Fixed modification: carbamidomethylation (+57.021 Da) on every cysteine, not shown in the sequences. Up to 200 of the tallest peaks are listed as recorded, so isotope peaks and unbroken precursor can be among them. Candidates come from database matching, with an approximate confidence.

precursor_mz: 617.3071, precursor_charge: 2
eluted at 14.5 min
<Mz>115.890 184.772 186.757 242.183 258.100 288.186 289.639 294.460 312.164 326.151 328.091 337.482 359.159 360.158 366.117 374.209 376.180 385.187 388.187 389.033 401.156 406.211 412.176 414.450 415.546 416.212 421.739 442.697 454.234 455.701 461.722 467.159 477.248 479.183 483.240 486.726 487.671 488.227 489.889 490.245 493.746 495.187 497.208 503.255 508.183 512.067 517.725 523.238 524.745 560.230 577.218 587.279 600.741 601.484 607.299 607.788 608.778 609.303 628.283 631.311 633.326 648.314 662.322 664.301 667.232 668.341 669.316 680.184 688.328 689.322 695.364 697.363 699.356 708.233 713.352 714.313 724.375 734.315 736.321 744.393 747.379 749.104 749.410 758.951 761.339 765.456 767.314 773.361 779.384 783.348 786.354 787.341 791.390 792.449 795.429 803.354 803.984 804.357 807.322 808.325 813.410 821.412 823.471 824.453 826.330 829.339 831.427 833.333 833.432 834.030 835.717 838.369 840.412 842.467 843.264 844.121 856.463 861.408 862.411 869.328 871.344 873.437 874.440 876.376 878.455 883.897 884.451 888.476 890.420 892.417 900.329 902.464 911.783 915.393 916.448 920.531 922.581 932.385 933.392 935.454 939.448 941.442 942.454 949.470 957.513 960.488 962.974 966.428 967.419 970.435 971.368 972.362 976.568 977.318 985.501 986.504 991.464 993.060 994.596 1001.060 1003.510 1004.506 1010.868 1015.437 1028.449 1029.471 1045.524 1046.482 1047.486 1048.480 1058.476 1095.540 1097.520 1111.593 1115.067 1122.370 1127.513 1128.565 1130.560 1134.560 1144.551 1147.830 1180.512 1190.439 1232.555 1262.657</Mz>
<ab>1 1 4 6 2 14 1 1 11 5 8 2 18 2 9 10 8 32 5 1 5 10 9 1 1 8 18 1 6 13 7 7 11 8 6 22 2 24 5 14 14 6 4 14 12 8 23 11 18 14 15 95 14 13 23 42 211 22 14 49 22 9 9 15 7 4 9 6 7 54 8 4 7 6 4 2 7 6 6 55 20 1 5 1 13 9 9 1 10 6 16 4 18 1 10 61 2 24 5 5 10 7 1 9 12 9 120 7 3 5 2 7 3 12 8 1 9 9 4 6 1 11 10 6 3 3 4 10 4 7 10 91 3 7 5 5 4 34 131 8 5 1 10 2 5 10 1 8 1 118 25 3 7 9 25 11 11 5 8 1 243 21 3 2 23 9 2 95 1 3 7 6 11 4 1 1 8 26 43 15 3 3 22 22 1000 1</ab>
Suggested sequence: VMTASLQEAQR (high)
Calculated mass: 1232.6183 Da | Precursor mass error: -15.1 ppm | Bonds covered: 8 of 10 | Protein match: Glycosyltransferase family 28 N-terminal domain-containing protein (PDIGIT_LOCUS12945, A0A9W4UP68) | Location: 1178-1188 | Observed mass: 1232.600 Da | Residues the ladder does not order: A9-R11
Peaks accounted for:
y3	374.209
y4	503.255
y5	631.311
y6	744.393
y7	831.427
y7++	416.212
y8	902.464
y9	1003.510
y10	1134.560
y7-H2O	813.410
y8-H2O	884.451
y9-H2O	985.501
y9-NH3++	493.746
b4-H2O	385.187
y9-H2O isotope	986.504
y9 isotope	1004.506

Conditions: The analysed material came from Periconia digitata. enzyme=trypsin. Acquisition was done on timsTOF Pro.